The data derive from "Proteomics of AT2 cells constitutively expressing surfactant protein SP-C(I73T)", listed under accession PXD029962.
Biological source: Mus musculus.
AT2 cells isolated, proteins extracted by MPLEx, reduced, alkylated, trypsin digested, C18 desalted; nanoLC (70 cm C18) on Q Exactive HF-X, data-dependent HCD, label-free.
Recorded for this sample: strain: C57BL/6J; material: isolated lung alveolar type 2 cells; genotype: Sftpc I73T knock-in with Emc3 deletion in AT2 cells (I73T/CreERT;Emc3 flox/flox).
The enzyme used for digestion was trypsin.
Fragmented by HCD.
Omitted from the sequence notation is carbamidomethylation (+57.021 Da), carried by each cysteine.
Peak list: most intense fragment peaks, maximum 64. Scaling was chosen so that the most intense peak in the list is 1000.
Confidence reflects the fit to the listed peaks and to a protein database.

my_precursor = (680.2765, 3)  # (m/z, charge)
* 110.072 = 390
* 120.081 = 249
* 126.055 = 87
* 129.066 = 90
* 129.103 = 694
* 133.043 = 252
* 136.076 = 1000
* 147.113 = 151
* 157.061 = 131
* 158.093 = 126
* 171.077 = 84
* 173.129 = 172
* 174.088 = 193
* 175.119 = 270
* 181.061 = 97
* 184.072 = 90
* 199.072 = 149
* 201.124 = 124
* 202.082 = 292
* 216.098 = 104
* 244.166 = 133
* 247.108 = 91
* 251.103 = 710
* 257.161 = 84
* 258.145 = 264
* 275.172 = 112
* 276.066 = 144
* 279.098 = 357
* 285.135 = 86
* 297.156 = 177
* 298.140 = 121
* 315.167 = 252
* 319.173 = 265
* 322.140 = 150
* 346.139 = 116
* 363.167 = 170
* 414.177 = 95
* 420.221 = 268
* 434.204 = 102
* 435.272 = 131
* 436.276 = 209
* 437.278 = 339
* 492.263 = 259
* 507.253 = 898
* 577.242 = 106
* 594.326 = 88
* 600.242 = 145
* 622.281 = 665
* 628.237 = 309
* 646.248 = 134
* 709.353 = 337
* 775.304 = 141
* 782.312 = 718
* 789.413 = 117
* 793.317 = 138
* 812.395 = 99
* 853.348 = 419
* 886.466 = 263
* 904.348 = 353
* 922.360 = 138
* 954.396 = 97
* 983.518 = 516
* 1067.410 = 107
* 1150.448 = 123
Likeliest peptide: ESEYHFEYTACDSTGSR
Confidence in the match: secure
Other possibilities: -
Molecular formula: C85H119N23O34S
Calculated mass: 2037.8010 Da
Error: +3.2 ppm
Matched intensity: 49%
Bonds covered: 11 of 16
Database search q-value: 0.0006
Annotation: Imm-H 110.07, Imm-F 120.08, Imm-C(cam) 133.04, Imm-Y 136.08, y1-NH3 158.09, y1 175.12, b2-H2O 199.07, internal CD 276.07, internal HF 285.14, y3 319.17, internal HFE 414.18, y4 420.22, y5 507.25, internal EYHF 577.24, y6 622.28, b5-H2O 628.24, b5 646.25, b6-H2O 775.30, y7 782.31, b6 793.32, y8 853.35, b7-H2O 904.35, b7 922.36, y9 954.40, b8-H2O 1067.41